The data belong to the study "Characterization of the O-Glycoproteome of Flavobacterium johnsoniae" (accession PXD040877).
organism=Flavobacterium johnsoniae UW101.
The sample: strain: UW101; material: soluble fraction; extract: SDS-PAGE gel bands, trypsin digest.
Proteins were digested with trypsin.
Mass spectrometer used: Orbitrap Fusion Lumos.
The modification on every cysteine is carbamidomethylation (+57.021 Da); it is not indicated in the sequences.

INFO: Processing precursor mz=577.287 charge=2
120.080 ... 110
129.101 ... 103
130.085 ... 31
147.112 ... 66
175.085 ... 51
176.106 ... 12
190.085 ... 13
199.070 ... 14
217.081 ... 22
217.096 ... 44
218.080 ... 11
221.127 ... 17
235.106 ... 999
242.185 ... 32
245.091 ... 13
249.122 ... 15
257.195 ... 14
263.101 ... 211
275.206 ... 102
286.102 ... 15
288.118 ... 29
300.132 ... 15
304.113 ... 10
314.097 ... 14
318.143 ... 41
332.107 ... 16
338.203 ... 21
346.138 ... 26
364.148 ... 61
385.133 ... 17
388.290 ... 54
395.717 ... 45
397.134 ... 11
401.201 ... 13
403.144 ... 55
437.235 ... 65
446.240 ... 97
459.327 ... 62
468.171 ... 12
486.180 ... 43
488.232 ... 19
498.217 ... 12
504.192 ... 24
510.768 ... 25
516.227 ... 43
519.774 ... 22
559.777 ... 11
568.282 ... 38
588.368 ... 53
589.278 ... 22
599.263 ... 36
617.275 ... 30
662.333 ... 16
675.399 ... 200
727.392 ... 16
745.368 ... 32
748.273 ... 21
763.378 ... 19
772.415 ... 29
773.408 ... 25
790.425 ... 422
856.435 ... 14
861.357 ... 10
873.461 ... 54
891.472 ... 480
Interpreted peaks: {"235.106": "a2", "891.472": "y8", "790.425": "y7", "263.101": "b2", "675.399": "y6", "120.080": "imm F", "129.101": "y1-H2O", "275.206": "y2", "446.240": "y8^2+", "147.112": "y1", "437.235": "y8-H2O^2+", "459.327": "y4", "364.148": "b3", "403.144": "internal N[Deamidated]SEA", "388.290": "y3", "873.461": "y8-H2O", "588.368": "y5", "395.717": "y7^2+", "568.282": "precursor-H2O^2+", "242.185": "internal LK", "130.085": "y1-NH3", "288.118": "internal SEA", "772.415": "y7-H2O", "346.138": "b3-H2O", "510.768": "y9-H2O^2+", "217.081": "internal TN[Deamidated]", "519.774": "y9^2+", "338.203": "y6^2+", "748.273": "b7-H2O", "221.127": "internal FT-CO", "332.107": "internal N[Deamidated]SE", "249.122": "internal FT", "286.102": "internal TN[Deamidated]S-H2O", "257.195": "y2-H2O", "199.070": "internal TN[Deamidated]-H2O", "314.097": "internal N[Deamidated]SE-H2O", "401.201": "internal SEAL", "245.091": "b2-H2O", "861.357": "b8-H2O", "304.113": "internal TN[Deamidated]S"}
Assignment: DFTN[Deamidated]SEALKK (confidence 99%)
PTMs: deamidation on N4
Calculated mass: 1152.5663 Da
Matched intensity: 86%
From protein: Aminomethyltransferase (gcvT, A5FGS9)
Observed mass: 1152.559 Da
Stretches of unproven order: none